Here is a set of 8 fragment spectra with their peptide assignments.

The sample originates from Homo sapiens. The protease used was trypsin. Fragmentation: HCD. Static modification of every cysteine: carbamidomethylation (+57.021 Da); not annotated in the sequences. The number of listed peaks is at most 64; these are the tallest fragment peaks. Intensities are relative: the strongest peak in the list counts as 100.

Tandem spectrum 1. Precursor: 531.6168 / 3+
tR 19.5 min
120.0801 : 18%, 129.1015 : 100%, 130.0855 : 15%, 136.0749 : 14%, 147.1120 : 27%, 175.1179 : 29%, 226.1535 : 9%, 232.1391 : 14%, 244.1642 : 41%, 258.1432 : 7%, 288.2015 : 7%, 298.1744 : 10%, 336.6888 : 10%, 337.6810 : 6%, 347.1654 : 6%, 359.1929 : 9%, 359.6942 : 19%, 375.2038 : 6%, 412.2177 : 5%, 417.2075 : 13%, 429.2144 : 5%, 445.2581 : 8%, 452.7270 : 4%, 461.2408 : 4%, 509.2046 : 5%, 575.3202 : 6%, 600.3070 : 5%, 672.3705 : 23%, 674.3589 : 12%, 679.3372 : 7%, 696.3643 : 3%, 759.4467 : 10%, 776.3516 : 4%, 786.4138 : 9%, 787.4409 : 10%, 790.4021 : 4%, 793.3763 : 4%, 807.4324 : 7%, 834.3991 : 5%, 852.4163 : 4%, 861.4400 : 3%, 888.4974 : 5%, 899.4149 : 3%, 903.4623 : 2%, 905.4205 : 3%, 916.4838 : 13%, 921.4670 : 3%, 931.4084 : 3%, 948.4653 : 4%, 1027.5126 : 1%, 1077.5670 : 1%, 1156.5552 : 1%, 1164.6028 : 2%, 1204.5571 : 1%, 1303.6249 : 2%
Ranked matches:
#1 KSNVSYKNPSLMPK (prob. 0.99)
Theoretical neutral mass: 1591.8392 Da
Labelled peaks: y1-H2O (129.1015) | y1-NH3 (130.0855) | imm. Y (136.0749) | y1 (147.1120) | y2-H2O (226.1535) | y2 (244.1642) | int PSL (298.1744) | y6^2 (336.6888) | y3 (375.2038) | b4-NH3 (412.2177) | int PSLM (429.2144) | b8-NH3^2 (452.7270) | b8^2 (461.2408) | y5 (575.3202) | y6 (672.3705) | b6 (679.3372) | y7 (786.4138) | b7-NH3 (790.4021) | b7 (807.4324) | b8-H2O (903.4623) | b8 (921.4670) | y9 (1077.5670) | y10 (1164.6028)

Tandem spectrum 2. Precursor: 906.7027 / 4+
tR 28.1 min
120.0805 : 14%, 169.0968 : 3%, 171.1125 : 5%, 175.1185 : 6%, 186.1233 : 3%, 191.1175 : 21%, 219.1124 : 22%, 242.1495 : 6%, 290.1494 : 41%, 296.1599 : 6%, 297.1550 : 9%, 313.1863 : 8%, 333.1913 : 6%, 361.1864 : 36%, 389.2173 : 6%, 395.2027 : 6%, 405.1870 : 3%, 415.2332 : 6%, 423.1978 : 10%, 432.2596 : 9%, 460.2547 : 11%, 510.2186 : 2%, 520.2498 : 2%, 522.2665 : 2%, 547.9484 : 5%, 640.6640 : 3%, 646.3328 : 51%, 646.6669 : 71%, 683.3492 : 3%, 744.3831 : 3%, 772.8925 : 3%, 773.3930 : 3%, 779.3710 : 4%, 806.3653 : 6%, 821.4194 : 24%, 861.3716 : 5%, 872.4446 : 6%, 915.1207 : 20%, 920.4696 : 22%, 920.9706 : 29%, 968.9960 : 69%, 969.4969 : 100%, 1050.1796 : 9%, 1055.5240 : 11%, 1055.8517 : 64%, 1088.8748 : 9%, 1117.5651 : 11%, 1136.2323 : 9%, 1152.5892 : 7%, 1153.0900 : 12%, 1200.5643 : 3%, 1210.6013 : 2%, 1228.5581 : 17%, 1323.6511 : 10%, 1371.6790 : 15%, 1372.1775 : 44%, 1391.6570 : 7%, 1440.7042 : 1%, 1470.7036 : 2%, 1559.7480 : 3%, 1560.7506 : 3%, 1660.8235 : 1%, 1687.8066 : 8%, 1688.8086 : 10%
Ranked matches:
#1 AFAAVPTSHPPEDAPAQPPTPGPAASPEQLSFRER (prob. 0.90)
Theoretical neutral mass: 3622.7805 Da
Labelled peaks: imm. F (120.0805) | int AP (169.0968) | int AV (171.1125) | y1 (175.1185) | a2 (191.1175) | b2 (219.1124) | int QL (242.1495) | b3 (290.1494) | int PPT (296.1599) | int PAQ (297.1550) | a4 (333.1913) | b4 (361.1864) | int FAAV (389.2173) | int PTSH (423.1978) | a5 (432.2596) | b5 (460.2547) | int PPEDA (510.2186) | int SFRE (520.2498) | y15^3 (547.9484) | y18^3 (646.3328) | y18^3 isotope (646.6669) | y13^2 (744.3831) | y14^2 (772.8925) | y14^2 isotope (773.3930) | y15^2 (821.4194) | y17^2 (920.4696) | y17^2 isotope (920.9706) | y18^2 (968.9960) | y18^2 isotope (969.4969) | y30^3 (1055.5240) | y22^2 (1152.5892) | y22^2 isotope (1153.0900) | y26^2 (1371.6790) | y26^2 isotope (1372.1775) | b14 (1391.6570) | b15-H2O (1470.7036) | b16 (1559.7480) | b16 isotope (1560.7506) | b33^2 (1660.8235) | b17 (1687.8066) | b17 isotope (1688.8086)

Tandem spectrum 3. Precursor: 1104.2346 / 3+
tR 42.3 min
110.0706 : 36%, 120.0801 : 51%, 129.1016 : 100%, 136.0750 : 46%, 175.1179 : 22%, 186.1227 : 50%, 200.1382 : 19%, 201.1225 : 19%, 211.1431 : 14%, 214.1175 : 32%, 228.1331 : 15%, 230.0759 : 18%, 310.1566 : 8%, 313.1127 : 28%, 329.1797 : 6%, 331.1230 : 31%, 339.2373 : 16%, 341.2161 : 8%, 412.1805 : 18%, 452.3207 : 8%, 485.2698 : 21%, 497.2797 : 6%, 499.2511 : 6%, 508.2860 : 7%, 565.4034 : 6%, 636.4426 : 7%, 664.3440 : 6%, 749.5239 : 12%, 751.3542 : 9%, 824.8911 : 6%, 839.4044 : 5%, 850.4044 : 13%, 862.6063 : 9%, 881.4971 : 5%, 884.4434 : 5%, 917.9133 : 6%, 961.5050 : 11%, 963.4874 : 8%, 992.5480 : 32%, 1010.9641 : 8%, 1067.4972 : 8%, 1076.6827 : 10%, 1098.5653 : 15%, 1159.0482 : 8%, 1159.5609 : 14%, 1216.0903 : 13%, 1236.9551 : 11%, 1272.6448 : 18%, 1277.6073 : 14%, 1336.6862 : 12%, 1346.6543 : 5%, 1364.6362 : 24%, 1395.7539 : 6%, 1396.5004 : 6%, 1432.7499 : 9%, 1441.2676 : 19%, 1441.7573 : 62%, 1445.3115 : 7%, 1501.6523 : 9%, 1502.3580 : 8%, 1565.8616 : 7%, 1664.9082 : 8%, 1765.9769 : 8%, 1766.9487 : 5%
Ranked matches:
#1 DNTVPLKLIALLANGEFHSGEQLGETLGMSR (prob. 0.90)
Theoretical neutral mass: 3309.7027 Da
Labelled peaks: imm. H (110.0706) | imm. F (120.0801) | y1 (175.1179) | b2 (230.0759) | b3-H2O (313.1127) | b3 (331.1230) | int PLK (339.2373) | b4-H2O (412.1805) | int PLKL (452.3207) | int PLKLI (565.4034) | int PLKLIA (636.4426) | y6 (664.3440) | y14^2 (751.3542) | y15^2 (824.8911) | y8 (850.4044) | b8 (881.4971) | y17^2 (917.9133) | y9 (963.4874) | precursor-NH3^3 (1098.5653) | y22^2 (1159.0482) | y12 (1277.6073) | y13 (1364.6362) | y27-NH3^2 (1432.7499) | y27^2 (1441.2676) | y27^2 isotope (1441.7573)

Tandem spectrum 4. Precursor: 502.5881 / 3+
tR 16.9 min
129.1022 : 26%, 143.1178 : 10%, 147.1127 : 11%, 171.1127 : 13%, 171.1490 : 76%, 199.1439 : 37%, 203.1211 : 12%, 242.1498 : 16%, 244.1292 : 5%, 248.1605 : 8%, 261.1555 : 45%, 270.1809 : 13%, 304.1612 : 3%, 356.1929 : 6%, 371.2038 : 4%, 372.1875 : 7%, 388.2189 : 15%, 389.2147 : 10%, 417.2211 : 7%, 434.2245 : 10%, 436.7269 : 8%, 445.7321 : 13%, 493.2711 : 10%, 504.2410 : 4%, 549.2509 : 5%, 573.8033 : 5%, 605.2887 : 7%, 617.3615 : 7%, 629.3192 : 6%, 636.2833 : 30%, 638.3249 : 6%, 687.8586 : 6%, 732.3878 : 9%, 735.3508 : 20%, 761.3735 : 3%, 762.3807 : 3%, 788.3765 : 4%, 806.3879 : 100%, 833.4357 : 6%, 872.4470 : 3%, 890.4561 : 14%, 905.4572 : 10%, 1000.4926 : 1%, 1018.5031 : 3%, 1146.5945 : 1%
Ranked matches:
#1 MVEKEKDALEGEK (prob. 0.90)
Theoretical neutral mass: 1504.7443 Da
Labelled peaks: y1-H2O (129.1022) | y1 (147.1127) | a2 (203.1211) | y10^2 (573.8033) | y6-NH3 (629.3192) | y11^2 (638.3249) | y12^2 (687.8586) | y7 (761.3735) | y9-H2O (1000.4926) | y9 (1018.5031) | y10 (1146.5945)

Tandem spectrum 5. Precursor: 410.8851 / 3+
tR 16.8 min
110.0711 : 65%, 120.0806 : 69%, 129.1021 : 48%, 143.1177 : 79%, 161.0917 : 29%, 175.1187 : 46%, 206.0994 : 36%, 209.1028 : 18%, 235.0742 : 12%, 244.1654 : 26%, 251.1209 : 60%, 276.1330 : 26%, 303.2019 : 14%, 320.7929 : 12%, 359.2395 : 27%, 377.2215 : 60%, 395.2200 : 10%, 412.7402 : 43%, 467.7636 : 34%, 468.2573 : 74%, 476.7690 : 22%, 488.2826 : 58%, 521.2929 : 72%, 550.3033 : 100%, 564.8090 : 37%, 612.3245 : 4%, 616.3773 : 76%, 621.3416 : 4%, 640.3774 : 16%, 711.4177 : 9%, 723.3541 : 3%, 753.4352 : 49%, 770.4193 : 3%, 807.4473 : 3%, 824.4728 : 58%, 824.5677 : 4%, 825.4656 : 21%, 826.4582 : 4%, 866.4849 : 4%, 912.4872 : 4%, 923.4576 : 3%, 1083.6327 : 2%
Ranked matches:
#1 MFQAHKEAIR (prob. 0.99)
Theoretical neutral mass: 1229.6339 Da
Labelled peaks: imm. H (110.0711) | imm. F (120.0806) | y1 (175.1187) | int AH (209.1028) | a2 (251.1209) | int FQ (276.1330) | y3 (359.2395) | y6^2 (377.2215) | y7^2 (412.7402) | y8-H2O^2 (467.7636) | y8-NH3^2 (468.2573) | y8^2 (476.7690) | y4 (488.2826) | y9^2 (550.3033) | y5 (616.3773) | y6 (753.4352) | y7-NH3 (807.4473) | y7 (824.4728)

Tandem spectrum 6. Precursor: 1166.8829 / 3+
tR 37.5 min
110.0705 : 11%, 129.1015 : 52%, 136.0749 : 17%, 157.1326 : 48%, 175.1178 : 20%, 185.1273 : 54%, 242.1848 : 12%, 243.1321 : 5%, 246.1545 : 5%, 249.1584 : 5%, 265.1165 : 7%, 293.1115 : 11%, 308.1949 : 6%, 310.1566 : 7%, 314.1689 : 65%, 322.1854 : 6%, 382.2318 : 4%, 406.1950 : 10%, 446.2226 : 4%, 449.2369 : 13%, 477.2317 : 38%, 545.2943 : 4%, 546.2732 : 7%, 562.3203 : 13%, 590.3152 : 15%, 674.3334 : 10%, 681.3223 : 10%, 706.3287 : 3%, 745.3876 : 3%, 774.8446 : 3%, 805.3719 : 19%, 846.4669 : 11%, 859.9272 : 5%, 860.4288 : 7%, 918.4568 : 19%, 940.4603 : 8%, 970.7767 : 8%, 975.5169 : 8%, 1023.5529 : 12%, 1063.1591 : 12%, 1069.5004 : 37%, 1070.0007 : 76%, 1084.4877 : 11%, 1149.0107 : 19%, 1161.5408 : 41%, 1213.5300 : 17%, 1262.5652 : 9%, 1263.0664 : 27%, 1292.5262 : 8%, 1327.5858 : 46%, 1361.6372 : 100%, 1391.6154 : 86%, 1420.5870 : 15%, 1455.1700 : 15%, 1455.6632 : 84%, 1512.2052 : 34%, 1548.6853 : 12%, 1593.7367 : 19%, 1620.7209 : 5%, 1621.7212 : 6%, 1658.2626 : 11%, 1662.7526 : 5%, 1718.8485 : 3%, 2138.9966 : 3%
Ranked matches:
#1 ALEYLKQEVEERFNESGDPSCVIMQNWAR (prob. 0.99)
Theoretical neutral mass: 3497.6344 Da
Labelled peaks: imm. Y (136.0749) | a2 (157.1326) | y1 (175.1178) | b2 (185.1273) | int LK (242.1848) | int LE (243.1321) | y2 (246.1545) | int EY-CO (265.1165) | int EY (293.1115) | b3 (314.1689) | int LEY (406.1950) | a4 (449.2369) | b4 (477.2317) | y4 (546.2732) | a5 (562.3203) | b5 (590.3152) | y5 (674.3334) | y11^2 (681.3223) | y6 (805.3719) | b7 (846.4669) | y7 (918.4568) | b8 (975.5169) | b18^2 (1069.5004) | b18^2 isotope (1070.0007) | b20^2 (1161.5408) | y21^2 (1262.5652) | y11 (1361.6372) | y24^2 (1455.1700) | y14 (1620.7209) | y14 isotope (1621.7212) | b28^2 (1662.7526)

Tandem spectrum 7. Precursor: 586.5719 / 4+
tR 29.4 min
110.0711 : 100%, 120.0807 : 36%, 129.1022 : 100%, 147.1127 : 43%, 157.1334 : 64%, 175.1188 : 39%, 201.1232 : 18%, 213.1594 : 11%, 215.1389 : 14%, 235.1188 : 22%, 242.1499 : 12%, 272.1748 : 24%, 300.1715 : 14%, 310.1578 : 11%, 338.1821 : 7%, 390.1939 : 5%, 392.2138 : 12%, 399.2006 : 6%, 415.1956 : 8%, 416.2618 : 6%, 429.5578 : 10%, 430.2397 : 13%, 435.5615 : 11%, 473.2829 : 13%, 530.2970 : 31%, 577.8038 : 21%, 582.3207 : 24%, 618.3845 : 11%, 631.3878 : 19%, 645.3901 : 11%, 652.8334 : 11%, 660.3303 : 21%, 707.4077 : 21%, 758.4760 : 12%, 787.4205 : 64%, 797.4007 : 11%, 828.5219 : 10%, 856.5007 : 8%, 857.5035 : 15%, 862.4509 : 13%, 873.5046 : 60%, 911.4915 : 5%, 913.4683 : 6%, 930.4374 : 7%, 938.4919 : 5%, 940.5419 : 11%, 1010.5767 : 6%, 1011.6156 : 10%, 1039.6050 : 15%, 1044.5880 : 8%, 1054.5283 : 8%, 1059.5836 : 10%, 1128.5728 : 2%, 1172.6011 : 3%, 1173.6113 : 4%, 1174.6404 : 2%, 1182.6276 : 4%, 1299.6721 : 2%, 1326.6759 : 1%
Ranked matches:
#1 WLRVTVAGGVHISGLHTESAPR (prob. 0.90)
Theoretical neutral mass: 2342.2607 Da
Labelled peaks: imm. H (110.0711) | y1 (175.1188) | y2 (272.1748) | b2 (300.1715) | int HIS (338.1821) | y7-H2O^2 (390.1939) | y7^2 (399.2006) | y4 (430.2397) | y12^3 (435.5615) | precursor-NH3^4 (582.3207) | b12^2 (645.3901) | y12^2 (652.8334) | y6 (660.3303) | y7 (797.4007) | b9 (940.5419) | a10 (1011.6156) | b10 (1039.6050) | y10 (1054.5283)

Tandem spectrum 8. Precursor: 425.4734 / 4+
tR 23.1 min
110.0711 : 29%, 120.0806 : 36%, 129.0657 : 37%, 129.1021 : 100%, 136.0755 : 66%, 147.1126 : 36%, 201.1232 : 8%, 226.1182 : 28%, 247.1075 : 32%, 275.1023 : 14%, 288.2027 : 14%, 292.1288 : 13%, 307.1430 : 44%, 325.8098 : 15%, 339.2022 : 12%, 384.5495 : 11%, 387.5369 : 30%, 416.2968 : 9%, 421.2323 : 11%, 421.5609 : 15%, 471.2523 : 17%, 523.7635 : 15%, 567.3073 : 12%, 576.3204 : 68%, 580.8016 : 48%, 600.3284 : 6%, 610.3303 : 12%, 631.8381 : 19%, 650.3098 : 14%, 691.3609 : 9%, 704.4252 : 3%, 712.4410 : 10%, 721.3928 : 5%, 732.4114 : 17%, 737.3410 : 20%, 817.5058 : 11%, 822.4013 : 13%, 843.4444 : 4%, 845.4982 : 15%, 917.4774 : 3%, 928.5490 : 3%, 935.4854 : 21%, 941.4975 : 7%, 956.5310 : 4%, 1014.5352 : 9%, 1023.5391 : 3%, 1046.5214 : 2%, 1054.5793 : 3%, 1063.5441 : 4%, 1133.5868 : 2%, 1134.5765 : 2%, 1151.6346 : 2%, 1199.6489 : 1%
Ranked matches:
#1 GAQYQPILRDHICK (prob. 0.90)
Theoretical neutral mass: 1697.8672 Da
Labelled peaks: imm. H (110.0711) | b2 (129.0657) | y1-H2O (129.1021) | imm. Y (136.0755) | y1 (147.1126) | y2 (307.1430) | int QPI (339.2022) | y9^3 (384.5495) | y7^2 (471.2523) | y9^2 (576.3204) | y10-NH3^2 (631.8381) | int PILRDH (732.4114) | y7 (941.4975) | y8 (1054.5793) | y9 (1151.6346)